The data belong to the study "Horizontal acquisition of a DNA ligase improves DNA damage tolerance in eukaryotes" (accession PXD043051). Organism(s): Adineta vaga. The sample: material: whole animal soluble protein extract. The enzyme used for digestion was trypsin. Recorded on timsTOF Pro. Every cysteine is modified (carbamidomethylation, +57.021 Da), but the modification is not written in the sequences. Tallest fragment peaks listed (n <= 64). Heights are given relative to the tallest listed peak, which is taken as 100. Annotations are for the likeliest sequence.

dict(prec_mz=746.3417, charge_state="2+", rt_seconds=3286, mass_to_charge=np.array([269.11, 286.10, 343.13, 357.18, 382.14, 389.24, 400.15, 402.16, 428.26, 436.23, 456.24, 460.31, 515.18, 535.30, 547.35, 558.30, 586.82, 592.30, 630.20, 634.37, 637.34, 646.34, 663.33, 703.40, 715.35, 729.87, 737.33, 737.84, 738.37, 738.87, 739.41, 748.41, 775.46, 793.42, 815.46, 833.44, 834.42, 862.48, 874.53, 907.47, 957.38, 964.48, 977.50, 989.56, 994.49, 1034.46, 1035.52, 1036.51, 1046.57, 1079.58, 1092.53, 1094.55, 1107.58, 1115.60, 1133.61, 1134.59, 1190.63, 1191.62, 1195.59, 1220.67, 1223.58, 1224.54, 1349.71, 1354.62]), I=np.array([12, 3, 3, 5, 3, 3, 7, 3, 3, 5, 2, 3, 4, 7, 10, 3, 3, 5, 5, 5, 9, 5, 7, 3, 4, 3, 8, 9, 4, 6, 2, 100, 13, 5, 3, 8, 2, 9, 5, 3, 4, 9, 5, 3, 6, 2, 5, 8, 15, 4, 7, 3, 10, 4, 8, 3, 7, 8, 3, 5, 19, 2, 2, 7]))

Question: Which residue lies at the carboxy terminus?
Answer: Arginine, i.e. R.

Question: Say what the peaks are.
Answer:
y3 +FNR: 436.23
y4 +V: 535.30
y5 +V: 634.37
y7 +DL: 862.48
y8 +D: 977.50
y9 +D: 1092.53
y10 +M: 1223.58
y11 +M: 1354.62
b2 +HM: 269.11
b3 +M: 400.15
b4 +D: 515.18
b5 +D: 630.20
b8 +DLV: 957.38
b3-H2O: 382.14
precursor-H2O^2: 737.33
precursor-NH3^2: 737.84

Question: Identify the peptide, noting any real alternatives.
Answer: HMMDDDLVVFNR (confidence 99%)
Likely also present: ADIGVAMGIAGSDVSK (2+), giving b4 357.18, b5 456.24, y6 592.30, y7 663.33, b8 715.35, y9 833.44, y10 964.48, y11 1035.52, y12 1134.59